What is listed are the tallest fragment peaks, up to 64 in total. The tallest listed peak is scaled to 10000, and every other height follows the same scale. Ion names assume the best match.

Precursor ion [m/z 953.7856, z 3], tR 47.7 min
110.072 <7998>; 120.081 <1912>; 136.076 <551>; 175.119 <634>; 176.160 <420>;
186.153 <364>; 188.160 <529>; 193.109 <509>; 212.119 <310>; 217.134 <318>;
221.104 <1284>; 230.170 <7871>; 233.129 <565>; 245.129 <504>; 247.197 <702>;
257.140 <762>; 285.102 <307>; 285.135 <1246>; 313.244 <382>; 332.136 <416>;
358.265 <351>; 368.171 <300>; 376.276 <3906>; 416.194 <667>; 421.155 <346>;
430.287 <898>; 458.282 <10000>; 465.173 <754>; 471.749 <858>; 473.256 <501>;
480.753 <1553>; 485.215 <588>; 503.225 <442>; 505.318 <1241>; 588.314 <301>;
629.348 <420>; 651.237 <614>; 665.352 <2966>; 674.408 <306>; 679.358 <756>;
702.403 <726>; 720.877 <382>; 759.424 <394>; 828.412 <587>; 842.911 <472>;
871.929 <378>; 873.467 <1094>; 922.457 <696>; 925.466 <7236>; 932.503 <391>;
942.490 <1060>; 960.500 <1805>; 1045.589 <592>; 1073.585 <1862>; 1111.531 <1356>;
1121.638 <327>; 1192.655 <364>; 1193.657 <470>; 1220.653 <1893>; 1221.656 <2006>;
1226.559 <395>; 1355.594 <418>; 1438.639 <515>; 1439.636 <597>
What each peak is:
110.072 immonium H
120.081 immonium F
136.076 immonium Y
217.134 int(PF-CO)
230.170 cleaved tag
245.129 int(PF)
257.140 int(FH-CO)
285.102 int(HM(ox))
285.135 int(FH)
358.265 y1-H2O
376.276 y1
416.194 int(PFGN)
421.155 int(PYC(cam))
430.287 a1
458.282 b1
471.749 b6-H2O^2
480.753 b6^2
503.225 int(PFGNS)
505.318 y2
665.352 y3
674.408 a3
679.358 b9^2
702.403 b3
759.424 b4
828.412 y4
873.467 b5
925.466 y5
932.503 a6
942.490 b6-H2O
960.500 b6
1045.589 a7
1073.585 b7
1111.531 y7
1192.655 a8
1193.657 a8 isotope
1220.653 b8
1221.656 b8 isotope
1226.559 y8
1355.594 y9
1438.639 y10-CH4SO
1439.636 y10-CH4SO isotope
Best match: (tmt)-K(succ)PFGNSLFHM(ox)EDGEPYC(cam)EK(tmt)
Chance of being right: 0.90
Mods: a TMT 6/10/11-plex tag on the N-terminus, succinylation on K1, oxidation on M10, carbamidomethylation on C17 and a TMT 6/10/11-plex tag on K19
Calculated monoisotopic mass: 2858.3297 Da
Intensity explained: 85%
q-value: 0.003
Protein: LIM domain-binding protein 3 (Ldb3, Q9JKS4)
Taxon: Mus musculus
Observed mass: 2858.335 Da
Stretches of unproven order: P2-F3, G13-E14

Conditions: Species sampled: Mus musculus. Peptides were generated by digestion with trypsin. Fragmentation: HCD; instrument: Q Exactive.